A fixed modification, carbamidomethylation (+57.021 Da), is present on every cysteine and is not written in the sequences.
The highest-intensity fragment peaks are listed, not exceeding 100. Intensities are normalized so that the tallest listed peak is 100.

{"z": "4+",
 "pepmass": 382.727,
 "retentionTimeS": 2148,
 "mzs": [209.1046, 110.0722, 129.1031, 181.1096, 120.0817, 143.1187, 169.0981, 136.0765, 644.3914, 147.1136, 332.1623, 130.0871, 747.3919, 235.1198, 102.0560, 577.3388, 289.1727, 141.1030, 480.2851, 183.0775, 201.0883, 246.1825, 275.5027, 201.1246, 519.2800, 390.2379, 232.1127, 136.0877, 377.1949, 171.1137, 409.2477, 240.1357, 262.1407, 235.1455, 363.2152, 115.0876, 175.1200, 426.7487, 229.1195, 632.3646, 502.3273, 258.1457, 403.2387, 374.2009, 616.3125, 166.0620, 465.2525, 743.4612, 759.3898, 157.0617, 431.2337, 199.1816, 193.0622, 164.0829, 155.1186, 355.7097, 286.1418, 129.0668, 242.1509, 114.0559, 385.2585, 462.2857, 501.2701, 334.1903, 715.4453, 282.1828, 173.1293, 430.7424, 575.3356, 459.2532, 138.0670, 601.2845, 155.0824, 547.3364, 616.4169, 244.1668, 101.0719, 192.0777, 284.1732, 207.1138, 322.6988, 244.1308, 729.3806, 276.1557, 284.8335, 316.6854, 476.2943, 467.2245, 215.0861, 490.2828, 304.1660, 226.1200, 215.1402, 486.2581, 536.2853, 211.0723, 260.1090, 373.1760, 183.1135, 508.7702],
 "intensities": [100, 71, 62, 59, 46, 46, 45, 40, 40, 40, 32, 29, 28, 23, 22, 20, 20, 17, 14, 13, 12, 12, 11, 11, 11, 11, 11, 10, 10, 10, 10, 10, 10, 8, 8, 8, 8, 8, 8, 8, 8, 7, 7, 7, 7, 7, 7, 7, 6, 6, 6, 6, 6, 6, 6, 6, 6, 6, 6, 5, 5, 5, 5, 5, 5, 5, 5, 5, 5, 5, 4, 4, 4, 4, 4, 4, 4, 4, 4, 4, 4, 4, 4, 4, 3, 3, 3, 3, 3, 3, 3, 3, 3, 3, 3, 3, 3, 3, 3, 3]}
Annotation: 147.11 is y1 +K, 246.18 is y2 +V, 409.25 is y3 +Y, 480.29 is y4 +A, 577.34 is y5 +P, 289.17 is y5^2, 209.10 is b2 +HA, 377.19 is b4 +PA, 490.28 is b5 +I, 426.75 is b8^2 +KPH, 284.83 is b8^3, 129.10 is y1-H2O, 130.09 is y1-NH3, 181.11 is a2, 462.29 is a5, 240.14 is int(APA), 282.18 is int(PAI), 332.16 is int(PAY), 334.19 is int(PHV), 363.22 is int(KPH), 431.23 is int(VPAY), 644.39 is int(PAIKPH), 110.07 is immonium H, 136.08 is immonium Y
Leading candidate: HAPAIKPHVPAYVK
Probability: 99%
Mods: none
Chemical formula: C73H114N20O16
Share of listed intensity explained: 49%
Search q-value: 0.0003
Organism: Candida albicans

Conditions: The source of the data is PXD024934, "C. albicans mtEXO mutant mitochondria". The material is from Candida albicans. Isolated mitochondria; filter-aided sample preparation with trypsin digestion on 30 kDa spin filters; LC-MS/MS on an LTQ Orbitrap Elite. Digestion was done with trypsin. The measurements used LTQ Orbitrap Elite as the mass spectrometer and HCD for fragmentation.